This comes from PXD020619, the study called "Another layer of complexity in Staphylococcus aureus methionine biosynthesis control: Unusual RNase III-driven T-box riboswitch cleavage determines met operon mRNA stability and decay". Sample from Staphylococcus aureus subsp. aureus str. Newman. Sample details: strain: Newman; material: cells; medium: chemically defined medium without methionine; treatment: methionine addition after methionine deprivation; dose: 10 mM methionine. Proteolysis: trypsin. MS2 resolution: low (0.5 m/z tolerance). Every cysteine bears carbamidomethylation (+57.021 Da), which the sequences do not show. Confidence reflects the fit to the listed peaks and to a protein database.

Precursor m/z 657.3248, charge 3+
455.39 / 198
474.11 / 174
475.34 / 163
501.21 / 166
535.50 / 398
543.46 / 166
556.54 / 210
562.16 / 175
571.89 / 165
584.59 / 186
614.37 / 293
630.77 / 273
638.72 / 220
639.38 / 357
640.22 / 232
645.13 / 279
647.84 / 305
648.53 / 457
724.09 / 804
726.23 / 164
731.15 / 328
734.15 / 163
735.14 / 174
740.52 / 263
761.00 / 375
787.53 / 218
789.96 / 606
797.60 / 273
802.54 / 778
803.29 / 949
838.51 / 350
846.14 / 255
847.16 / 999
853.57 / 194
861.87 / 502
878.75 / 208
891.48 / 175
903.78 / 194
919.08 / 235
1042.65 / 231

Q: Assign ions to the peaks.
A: 474.11 y4-NH3, 501.21 b9++, 543.46 b5, 647.84 b12++, 734.15 y6, 740.52 b13++ or b7-NH3, 797.60 b14++, 861.87 b15++, 878.75 y15++, 919.08 b16++

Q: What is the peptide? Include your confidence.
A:
#1 LTSIQTLEDVK(+8.01)GWNEND (0.99)

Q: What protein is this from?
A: Malonyl CoA-acyl carrier protein transacylase (fabD, Q93QD4), residues 292 to 308 (not unique: other genes encoding it, 2).

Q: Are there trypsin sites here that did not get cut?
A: It has none.

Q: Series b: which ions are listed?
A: b5, b9, b12, b14, b15 and b16.